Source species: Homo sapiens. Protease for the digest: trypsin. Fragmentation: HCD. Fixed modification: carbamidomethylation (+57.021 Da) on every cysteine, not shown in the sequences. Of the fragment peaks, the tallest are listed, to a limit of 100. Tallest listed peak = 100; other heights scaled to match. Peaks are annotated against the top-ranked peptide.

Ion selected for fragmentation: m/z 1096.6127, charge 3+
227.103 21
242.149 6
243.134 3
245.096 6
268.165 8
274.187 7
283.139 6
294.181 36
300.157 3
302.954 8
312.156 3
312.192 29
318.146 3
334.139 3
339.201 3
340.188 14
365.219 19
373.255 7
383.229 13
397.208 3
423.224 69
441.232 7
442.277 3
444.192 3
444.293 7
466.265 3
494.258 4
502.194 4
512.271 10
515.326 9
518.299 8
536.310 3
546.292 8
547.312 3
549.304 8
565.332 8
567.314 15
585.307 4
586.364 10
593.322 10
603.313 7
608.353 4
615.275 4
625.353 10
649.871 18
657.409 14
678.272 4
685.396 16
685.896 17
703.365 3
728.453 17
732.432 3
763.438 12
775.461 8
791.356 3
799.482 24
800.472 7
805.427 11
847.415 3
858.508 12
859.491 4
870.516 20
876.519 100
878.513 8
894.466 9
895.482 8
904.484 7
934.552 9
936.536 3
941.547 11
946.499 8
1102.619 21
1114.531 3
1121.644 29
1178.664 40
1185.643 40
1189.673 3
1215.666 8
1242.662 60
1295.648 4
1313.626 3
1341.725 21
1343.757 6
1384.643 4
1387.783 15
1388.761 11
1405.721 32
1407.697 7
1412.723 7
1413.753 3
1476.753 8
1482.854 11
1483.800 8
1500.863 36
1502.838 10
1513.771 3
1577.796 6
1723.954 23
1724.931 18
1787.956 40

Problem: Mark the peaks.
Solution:
- internal PE, 227.10
- internal AAV, 242.15
- internal EL, 243.13
- internal PM[Oxidation], 245.10
- internal APV, 268.17
- y2, 274.19
- b3-H2O, 294.18
- b3, 312.19
- internal YGP, 318.15
- internal LPE, 340.19
- y3, 373.26
- internal TAIP, 383.23
- internal PELT, 441.23
- y4, 444.29
- internal PLPSA, 466.27
- internal PELTA, 512.27
- y5, 515.33
- internal PVLPE, 536.31
- internal PLTAY, 546.29
- b6-H2O, 549.30
- internal PSAPVL, 565.33
- b6, 567.31
- y6, 586.36
- y13 2+, 593.32
- internal PLTAYG, 603.31
- internal PELTAI, 625.35
- y7, 657.41
- y15 2+, 703.37
- y8, 728.45
- b8, 763.44
- y9, 799.48
- b9-H2O, 858.51
- y10, 870.52
- b9, 876.52
- y19 2+, 894.47
- y11, 941.55
- b11, 1102.62
- y13-CH4SO, 1121.64
- y14-CH4SO, 1178.66
- y13, 1185.64
- y14, 1242.66
- y15-CH4SO, 1341.73
- b14, 1387.78
- y15, 1405.72
- y16, 1476.75
- b15-H2O, 1482.85
- b15, 1500.86
- y17, 1577.80
- y19-CH4SO, 1723.95
- y19, 1787.96

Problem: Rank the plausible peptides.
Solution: {"TPLPSAPVLPELTAIPLTAYGPM[Oxidation]AAAAAAAAVVR": 0.99}

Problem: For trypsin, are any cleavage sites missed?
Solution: None present.

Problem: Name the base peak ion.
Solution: That peak, m/z 876.519, is b9: the first 9 residues (TPLPSAPVL), charge 1+.

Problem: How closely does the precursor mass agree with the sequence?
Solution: Since the calculated m/z is 1096.6073, the error works out to +5.0 ppm.

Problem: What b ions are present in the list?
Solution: b3, b6, b8, b9, b11, b14 and b15.